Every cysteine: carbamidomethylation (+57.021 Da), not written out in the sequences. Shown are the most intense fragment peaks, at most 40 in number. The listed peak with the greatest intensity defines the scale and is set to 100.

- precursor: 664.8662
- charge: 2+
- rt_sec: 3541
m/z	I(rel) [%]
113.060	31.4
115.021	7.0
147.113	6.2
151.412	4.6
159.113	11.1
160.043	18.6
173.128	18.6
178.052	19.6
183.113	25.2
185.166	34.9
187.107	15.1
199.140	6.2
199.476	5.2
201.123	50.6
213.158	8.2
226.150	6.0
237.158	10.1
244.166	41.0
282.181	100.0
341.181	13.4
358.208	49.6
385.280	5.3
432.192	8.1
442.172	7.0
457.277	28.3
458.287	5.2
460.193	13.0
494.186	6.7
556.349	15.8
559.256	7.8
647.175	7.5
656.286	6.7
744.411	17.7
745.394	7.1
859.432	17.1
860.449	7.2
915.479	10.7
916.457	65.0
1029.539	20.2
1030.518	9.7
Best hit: ISVIGN(+0.98)GMVVNPK
How sure: almost certain, 98%
Also possible: -
Mods: deamidation on N6; Elemental formula: C58H101N15O18S; Calculated monoisotopic mass: 1327.7170 Da; Precursor error: +0.7 ppm; Explained intensity: 72%; Bonds covered: 10 of 12; Protein match: Adenylosuccinate synthetase (purA, P65887); Residues the ladder does not order: I1-S2, G7-M8
Annotated peaks: 147.11 (y1 +K); 244.17 (y2 +P); 358.21 (y3 +N); 457.28 (y4 +V); 556.35 (y5 +V); 744.41 (y7 +GM); 859.43 (y8 +N(+0.98)); 916.46 (y9 +G); 1029.54 (y10 +I); 201.12 (b2 +IS); 341.18 (y3-NH3); 183.11 (b2-H2O); 282.18 (b3-H2O); 173.13 (a2); 159.11 (internal SV-CO); 185.17 (internal VI-CO); 187.11 (internal SV); 213.16 (internal VI)

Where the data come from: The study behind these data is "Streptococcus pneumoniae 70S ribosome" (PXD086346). The material is from Streptococcus pneumoniae TIGR4. Conditions of this sample: strain: TIGR4; material: purified 70S ribosome; extract: in-gel trypsin digest, three gel slices. Enzyme: trypsin. What were the spectra measured on? Q Exactive HF.